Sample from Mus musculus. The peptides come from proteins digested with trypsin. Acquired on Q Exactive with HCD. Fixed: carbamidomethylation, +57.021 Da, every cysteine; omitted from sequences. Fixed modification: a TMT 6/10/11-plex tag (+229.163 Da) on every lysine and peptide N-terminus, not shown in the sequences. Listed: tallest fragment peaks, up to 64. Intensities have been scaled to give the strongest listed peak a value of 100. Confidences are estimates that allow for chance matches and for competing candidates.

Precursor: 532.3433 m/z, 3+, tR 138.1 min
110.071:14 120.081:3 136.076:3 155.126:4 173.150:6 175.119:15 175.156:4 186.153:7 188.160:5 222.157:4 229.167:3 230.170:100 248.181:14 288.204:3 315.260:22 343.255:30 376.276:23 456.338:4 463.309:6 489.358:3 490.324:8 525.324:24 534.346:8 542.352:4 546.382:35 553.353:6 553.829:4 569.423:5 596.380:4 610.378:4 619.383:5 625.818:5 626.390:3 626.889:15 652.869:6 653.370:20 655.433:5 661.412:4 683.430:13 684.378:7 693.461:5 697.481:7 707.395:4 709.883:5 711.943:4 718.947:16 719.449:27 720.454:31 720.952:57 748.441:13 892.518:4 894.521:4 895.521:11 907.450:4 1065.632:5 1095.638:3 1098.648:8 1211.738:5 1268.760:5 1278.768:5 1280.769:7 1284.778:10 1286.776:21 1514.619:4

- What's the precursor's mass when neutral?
  The neutral mass is 1594.008 Da, from (m/z − 1.00728) × 3.

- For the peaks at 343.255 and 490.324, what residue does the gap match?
  Measured gap 147.069 versus residue mass 147.068: a match to phenylalanine (F).

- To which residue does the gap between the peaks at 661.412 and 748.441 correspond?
  Here the gap is 87.029, a match for serine (S) with its residue mass of 87.032.

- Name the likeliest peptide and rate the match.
  IFKSDGLK
Certainty: almost certain

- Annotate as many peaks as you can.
  376.276: y1, 489.358: y2, 546.382: y3, 661.412: y4, 748.441: y5, 553.353: y6²⁺, 626.889: y7²⁺, 343.255: b1, 490.324: b2, 525.324: b5²⁺, 553.829: b6²⁺, 610.378: b7²⁺, 315.260: a1, 707.395: internal-FKSD, 120.081: F immonium, 230.170: intact tag

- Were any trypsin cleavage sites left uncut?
  Cleavage did not occur after K3; the total is 1.

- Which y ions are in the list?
  y1, y2, y3, y4, y5, y6 and y7.

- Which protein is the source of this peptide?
  ADP/ATP translocase 1 (Slc25a4, P48962), residues 164 to 171.